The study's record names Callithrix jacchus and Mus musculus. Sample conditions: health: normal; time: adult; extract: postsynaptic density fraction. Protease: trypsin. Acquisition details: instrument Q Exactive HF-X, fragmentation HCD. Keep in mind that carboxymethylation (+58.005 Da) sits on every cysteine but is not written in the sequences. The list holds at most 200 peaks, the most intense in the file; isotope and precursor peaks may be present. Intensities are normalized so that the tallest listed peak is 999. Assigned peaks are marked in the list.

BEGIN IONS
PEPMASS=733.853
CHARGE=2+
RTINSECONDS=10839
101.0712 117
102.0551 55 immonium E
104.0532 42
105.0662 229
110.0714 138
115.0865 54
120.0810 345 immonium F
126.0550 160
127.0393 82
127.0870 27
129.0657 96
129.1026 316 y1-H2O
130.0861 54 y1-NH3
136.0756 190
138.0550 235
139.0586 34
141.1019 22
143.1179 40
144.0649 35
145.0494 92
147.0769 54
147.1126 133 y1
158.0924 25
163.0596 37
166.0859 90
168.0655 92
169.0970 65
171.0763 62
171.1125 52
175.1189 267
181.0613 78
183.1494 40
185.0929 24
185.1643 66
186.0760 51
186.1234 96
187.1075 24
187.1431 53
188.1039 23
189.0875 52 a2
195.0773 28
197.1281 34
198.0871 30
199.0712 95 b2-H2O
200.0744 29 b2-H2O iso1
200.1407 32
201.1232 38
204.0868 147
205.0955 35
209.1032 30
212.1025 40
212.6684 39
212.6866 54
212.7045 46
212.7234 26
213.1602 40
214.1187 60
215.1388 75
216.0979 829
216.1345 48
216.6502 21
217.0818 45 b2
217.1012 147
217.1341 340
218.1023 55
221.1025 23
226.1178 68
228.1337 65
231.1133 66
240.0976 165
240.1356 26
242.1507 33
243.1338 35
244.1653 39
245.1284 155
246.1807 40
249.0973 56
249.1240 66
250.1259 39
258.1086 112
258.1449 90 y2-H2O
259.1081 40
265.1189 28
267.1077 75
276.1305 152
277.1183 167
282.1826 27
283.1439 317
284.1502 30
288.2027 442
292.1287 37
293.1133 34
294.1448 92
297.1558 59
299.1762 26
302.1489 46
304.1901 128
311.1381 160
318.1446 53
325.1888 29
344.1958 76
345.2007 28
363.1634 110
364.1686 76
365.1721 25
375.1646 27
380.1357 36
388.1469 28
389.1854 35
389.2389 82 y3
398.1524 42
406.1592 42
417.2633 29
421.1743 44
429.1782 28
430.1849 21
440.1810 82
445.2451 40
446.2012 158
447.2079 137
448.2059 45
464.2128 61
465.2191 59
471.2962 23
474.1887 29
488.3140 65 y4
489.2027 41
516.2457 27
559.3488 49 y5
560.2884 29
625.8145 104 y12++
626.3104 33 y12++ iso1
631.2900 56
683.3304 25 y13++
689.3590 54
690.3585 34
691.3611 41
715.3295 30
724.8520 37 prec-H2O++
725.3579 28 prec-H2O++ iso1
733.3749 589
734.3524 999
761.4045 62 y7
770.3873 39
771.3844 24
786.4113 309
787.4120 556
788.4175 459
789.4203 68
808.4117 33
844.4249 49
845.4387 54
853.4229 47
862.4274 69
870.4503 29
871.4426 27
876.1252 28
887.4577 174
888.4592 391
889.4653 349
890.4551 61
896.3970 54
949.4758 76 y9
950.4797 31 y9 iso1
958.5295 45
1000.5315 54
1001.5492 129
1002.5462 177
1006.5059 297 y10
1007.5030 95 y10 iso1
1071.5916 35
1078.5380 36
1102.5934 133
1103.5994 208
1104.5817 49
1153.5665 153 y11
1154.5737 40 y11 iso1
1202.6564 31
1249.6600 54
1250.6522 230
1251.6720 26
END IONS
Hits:
* TDPFGSTSDAVIEK, probable
Modified residues: none; Formula: C63H99N15O25; Calculated mass: 1465.6937 Da; Share of listed intensity explained: 14%; From protein: AP2-associated protein kinase 1 (AAK1, U3F0I0); Precursor neutral mass: 1465.691 Da
Probable co-eluting peptide: SQFTITPGSEQIR (2+, m/z 732.38): y1 175.1189, b2 216.0979, y2 288.2027, b3 363.1634, b4 464.2128, y6 689.3590, y7 786.4113, y8 887.4577